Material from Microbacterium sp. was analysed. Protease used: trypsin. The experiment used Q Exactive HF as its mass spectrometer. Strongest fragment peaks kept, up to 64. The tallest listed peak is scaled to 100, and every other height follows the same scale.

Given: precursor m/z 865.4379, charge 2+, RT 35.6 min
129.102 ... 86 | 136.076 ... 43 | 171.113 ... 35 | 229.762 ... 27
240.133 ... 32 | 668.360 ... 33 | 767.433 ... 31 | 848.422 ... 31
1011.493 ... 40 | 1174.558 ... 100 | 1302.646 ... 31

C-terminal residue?
Lysine, written K.

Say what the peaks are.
{"y1-H2O": 129.102, "imm. Y": 136.076, "b2": 171.113, "y6": 668.360, "y7": 767.433, "b7": 848.422, "y9": 1011.493, "y10": 1174.558, "y11": 1302.646}

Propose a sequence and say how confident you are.
* LGEQKYEDVYASTVK - firm, 99%

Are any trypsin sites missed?
1: after K5.

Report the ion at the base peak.
m/z 1174.558 is identified as y10, representing the last 10 residues (YEDVYASTVK), charge 1+.